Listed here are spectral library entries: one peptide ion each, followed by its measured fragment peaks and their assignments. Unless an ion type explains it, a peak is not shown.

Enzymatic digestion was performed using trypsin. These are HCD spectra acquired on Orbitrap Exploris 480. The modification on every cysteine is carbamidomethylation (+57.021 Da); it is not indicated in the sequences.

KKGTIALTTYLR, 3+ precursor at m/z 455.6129
129.103=90 b2++|136.076=16 Y immonium|175.120=38 y1+|288.203=12 y2+|449.615=14 precursor-H2O+++|451.268=33 y3+|528.352=11 b5+|599.388=46 b6+|653.363=100 y5+|712.476=14 b7+|
766.449=25 y6+
Certainty: very strong

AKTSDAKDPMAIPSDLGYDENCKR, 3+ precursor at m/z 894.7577
102.055=17 E immonium|136.076=6 Y immonium|175.120=8 y1+|200.140=12 b2+|217.082=6 int(DE-CO)|245.077=8 int(DE)|503.249=6 b5+|521.219=7 y8++|558.772=27 b11++|577.765=10 y9++|
615.316=32 b12++|702.379=5 b7+|706.331=7 y5+|727.323=100 y12++|783.863=7 y13++|817.407=13 b8+|821.368=11 y6+|888.755=11 precursor-H2O+++|933.430=15 y16++|984.425=8 y7+|
1041.442=32 y8+|1090.519=6 y19++|1116.533=15 b11+|1154.530=9 y9+|1229.623=49 b12+|1242.073=9 y22++|1269.561=7 y10+|1356.599=10 y11+|1453.642=71 y12+
Certainty: very strong

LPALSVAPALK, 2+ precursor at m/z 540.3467
129.103=51 y1-H2O+|147.113=18 y1+|183.150=30 a2+|211.145=30 b2+|260.197=8 y2+|272.160=14 int(ALS)|282.182=51 b3+|428.287=31 y4+|483.804=100 y10++|499.324=18 y5+|
598.393=15 y6+|685.426=73 y7+|798.511=51 y8+|869.552=67 y9+
Certainty: very strong

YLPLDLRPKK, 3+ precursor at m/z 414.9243
129.103=19 y1-H2O+|130.087=8 y1-NH3+|136.076=94 Y immonium|147.113=12 y1+|183.150=29 int(LP-CO)|211.144=10 int(LP)|226.155=4 int(PK)|249.160=68 a2+|277.155=12 b2+|321.227=9 y5++|
322.875=10 y8+++|326.171=12 int(PLD)|372.260=3 y3+|435.283=6 y7++|474.802=6 y8-H2O++|483.809=100 y8++|495.338=3 int(LRPK)|528.362=3 y4+|595.355=4 int(PLDLR)|641.447=13 y5+|
738.465=3 y6-H2O+|756.474=33 y6+|869.558=21 y7+
Certainty: very strong

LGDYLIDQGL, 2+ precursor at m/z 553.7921
101.071=64 Q immonium|132.102=100 y1+|136.076=61 Y immonium|143.118=70 a2+|171.113=29 b2+|189.124=93 y2+|286.140=68 b3+|299.173=28 y3-H2O+|301.115=44 int(DQG)|317.183=22 y3+|
336.119=55 int(GDY)|390.239=22 int(YLI)|415.182=45 y4-NH3+|421.209=66 a4+|432.209=45 y4+|449.204=93 b4+|534.293=62 a5+|562.290=93 b5+|675.376=25 b6+
Certainty: very strong